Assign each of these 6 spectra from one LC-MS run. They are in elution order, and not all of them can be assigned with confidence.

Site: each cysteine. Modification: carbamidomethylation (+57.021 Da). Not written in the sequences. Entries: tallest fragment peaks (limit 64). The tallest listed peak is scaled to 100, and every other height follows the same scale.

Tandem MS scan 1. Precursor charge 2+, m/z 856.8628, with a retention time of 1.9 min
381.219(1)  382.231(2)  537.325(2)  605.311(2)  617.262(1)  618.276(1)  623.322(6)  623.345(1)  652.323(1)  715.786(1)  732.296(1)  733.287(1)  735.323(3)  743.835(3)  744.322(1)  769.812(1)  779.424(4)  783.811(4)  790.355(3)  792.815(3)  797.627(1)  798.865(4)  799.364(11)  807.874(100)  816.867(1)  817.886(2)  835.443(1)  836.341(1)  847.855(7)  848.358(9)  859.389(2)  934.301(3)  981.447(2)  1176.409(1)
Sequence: RRHS(ph)DENDGGQPHK
Certainty: 80%
Alternatives: RHS(ph)DENDGGQPHKR (confidence 5%)
The evidence is split between these peptides.
What each peak is for the first candidate:
* 381.219 = y3
* 617.262 = b4
* 623.322 = y6
* 732.296 = b5
* 769.812 = y13-H2O^2
* 783.811 = b13^2
* 807.874 = parent-H3PO4^2
* 847.855 = parent-H2O^2
* 848.358 = parent-NH3^2
* 981.447 = y9

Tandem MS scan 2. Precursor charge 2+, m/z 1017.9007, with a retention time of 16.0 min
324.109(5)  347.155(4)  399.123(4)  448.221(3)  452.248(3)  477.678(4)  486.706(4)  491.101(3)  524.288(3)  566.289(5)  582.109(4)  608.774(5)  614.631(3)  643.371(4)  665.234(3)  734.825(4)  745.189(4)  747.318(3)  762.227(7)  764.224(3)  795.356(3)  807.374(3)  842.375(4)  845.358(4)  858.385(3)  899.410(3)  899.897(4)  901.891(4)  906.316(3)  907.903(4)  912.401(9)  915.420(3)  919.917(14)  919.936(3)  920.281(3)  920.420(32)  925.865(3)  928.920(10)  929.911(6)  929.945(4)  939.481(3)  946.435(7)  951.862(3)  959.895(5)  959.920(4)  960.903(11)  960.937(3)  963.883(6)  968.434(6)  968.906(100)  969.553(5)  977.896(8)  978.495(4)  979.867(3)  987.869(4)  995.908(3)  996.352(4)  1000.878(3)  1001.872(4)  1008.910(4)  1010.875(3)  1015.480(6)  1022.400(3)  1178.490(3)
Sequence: S(ph)RSRDS(ph)GDENEPIQER
Certainty: 30%
Alternatives: S(ph)RS(ph)RDSGDENEPIQER (confidence 20%); SRS(ph)RDS(ph)GDENEPIQER (confidence 15%)
Too few site-determining ions to place the modification firmly.
What each peak is for the first candidate:
* 324.109 = b2
* 665.234 = b5-NH3
* 807.374 = y14-H3PO4^2
* 968.906 = parent-H3PO4^2
* 1008.910 = parent-H2O^2

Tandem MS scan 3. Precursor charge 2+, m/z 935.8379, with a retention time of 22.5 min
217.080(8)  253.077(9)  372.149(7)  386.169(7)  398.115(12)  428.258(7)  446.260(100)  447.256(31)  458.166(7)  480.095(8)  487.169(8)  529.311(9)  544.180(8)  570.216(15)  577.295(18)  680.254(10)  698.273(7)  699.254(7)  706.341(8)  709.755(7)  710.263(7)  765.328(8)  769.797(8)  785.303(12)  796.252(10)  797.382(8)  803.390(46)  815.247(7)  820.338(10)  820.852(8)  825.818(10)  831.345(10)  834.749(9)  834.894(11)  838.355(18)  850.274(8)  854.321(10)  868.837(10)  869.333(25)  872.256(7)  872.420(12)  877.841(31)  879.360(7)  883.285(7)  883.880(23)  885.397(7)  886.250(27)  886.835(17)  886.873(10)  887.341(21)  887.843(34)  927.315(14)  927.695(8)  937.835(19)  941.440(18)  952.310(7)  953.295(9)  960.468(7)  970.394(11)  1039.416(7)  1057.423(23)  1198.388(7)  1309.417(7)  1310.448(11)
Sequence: SENS(ph)STQSS(ph)PEMPTTK
Certainty: 50%
Alternatives: SENSS(ph)TQSS(ph)PEMPTTK (confidence 40%)
Too few site-determining ions to place the modification firmly.
What each peak is for the first candidate:
* 217.080 = b2
* 428.258 = y4-H2O
* 446.260 = y4
* 487.169 = b5-H3PO4
* 577.295 = y5
* 706.341 = y6
* 796.252 = b7-H2O
* 803.390 = y7
* 872.420 = y8-H3PO4
* 883.285 = b8-H2O
* 927.315 = parent-NH3^2
* 970.394 = y8
* 1039.416 = y9-H2O
* 1057.423 = y9

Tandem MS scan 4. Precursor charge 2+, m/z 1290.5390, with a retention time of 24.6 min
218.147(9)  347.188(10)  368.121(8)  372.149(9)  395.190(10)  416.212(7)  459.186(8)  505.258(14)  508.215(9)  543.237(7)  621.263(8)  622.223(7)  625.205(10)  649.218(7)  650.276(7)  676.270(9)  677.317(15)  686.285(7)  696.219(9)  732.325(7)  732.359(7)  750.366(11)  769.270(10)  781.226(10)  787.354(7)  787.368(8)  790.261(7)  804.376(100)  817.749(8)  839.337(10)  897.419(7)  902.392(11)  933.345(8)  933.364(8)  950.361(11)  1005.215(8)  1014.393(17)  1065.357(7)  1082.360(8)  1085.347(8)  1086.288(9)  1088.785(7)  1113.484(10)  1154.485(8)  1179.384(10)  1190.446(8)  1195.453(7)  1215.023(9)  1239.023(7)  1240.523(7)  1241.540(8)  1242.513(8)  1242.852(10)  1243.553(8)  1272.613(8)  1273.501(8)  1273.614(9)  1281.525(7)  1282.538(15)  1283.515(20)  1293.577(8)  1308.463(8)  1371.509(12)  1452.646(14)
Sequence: QENSSNSS(ph)PAPEPNSAVPSDGTEAK
Certainty: 55%
Alternatives: QENSSNS(ph)SPAPEPNSAVPSDGTEAK (confidence 15%); QENSS(ph)NSSPAPEPNSAVPSDGTEAK (confidence 10%); QENS(ph)SNSSPAPEPNSAVPSDGTEAK (confidence 5%)
Too few site-determining ions to place the modification firmly.
What each peak is for the first candidate:
* 218.147 = y2
* 347.188 = y3
* 372.149 = b3
* 395.190 = int(PAPE)
* 459.186 = b4
* 505.258 = y5
* 787.354 = y8-NH3
* 804.376 = y8
* 1065.357 = b10-NH3
* 1082.360 = b10
* 1241.540 = parent-H3PO4^2
* 1272.613 = y13
* 1273.614 = y13 iso1
* 1281.525 = parent-H2O^2
* 1308.463 = b12

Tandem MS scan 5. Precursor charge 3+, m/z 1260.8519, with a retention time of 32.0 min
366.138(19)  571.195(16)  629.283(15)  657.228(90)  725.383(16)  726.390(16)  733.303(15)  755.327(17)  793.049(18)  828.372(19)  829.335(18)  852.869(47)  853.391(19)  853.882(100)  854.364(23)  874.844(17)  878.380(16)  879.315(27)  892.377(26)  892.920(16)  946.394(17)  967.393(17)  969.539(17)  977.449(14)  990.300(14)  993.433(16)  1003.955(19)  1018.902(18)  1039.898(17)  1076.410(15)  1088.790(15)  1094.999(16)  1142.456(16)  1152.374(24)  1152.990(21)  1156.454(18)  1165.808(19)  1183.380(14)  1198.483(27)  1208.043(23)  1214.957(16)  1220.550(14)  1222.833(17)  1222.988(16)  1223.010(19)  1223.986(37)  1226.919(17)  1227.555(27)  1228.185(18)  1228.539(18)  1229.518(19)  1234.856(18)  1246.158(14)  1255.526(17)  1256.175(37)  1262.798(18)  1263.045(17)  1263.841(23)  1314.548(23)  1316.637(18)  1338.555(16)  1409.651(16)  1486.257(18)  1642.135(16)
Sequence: IKEEPVSEEGEEDEEQEAEEEPMDTS(ph)PSGLHSK
Certainty: 50%
Alternatives: n/a
What each peak is:
* 725.383 = y7
* 733.303 = y13^2
* 892.377 = y8
* 993.433 = y9
* 1223.010 = b21^2
* 1227.555 = b11
* 1228.185 = parent-H3PO4^3

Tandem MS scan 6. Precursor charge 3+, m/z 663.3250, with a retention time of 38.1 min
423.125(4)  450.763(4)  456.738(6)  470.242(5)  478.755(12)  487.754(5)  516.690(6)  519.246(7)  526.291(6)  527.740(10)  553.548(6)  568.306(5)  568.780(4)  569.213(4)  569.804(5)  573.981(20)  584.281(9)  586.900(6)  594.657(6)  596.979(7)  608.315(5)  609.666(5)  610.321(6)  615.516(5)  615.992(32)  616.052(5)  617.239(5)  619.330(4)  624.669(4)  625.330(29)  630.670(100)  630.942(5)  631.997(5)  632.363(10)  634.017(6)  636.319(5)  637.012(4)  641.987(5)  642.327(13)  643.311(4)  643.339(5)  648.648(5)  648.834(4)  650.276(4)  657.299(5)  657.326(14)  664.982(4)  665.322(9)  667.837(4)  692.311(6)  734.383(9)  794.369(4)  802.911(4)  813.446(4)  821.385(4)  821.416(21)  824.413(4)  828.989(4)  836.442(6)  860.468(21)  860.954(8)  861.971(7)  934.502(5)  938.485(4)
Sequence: ST(ph)PGLRPQHLSGLEM(ox)IR
Certainty: 55%
Alternatives: S(ph)TPGLRPQHLSGLEM(ox)IR (confidence 35%)
Too few site-determining ions to place the modification firmly.
What each peak is for the first candidate:
* 423.125 = b4
* 478.755 = b9-H3PO4^2
* 527.740 = b9^2
* 573.981 = y15^3
* 584.281 = b10^2
* 630.670 = parent-H3PO4^3
* 648.834 = y11^2
* 657.326 = parent-H2O^3
* 692.311 = b6
* 734.383 = y6
* 821.416 = y7
* 860.468 = y15^2
* 934.502 = y8

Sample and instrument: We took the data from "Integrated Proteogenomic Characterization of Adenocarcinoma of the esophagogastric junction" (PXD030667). Sample organism: Homo sapiens. Enzyme used for proteolysis: trypsin. Instrument for these spectra: autoflex.